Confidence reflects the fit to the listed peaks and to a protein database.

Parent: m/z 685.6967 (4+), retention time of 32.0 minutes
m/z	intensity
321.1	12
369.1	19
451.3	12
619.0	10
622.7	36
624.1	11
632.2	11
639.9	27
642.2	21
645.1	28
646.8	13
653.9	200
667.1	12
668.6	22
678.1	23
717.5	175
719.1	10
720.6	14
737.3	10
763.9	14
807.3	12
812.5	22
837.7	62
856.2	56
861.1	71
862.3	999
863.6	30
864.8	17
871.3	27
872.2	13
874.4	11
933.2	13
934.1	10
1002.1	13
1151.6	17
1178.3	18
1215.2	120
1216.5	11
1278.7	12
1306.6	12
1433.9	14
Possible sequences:
  [+304.2071]-K[+304.2071]HK[+304.2071]PPK[+304.2071]VQEK[+304.2071] (very strong, 99%)
Monoisotopic mass: 2738.7602 Da | Share of listed intensity explained: 21% | Bonds covered: 4 of 9 | Protein: Alpha-actinin-2 (ACTN2, P35609) | Residues: 329-338 | Species: Homo sapiens | Order not shown by the fragments: P4-V7, Q8-K10
Labelled peaks: y8(3+) 622.7, b3(2+) 653.9, y9(3+) 668.6, b7(3+) 678.1, y7(2+) 717.5, y7 1433.9

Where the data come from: The analysed material came from Homo sapiens. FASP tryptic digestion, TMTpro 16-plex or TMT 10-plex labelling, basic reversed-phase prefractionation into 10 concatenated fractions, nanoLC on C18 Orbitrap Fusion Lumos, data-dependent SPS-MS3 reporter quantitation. Digestion: trypsin. Fragment spectra were generated by CID and measured on Orbitrap Fusion Lumos. Fragment m/z values are accurate only to about 0.5.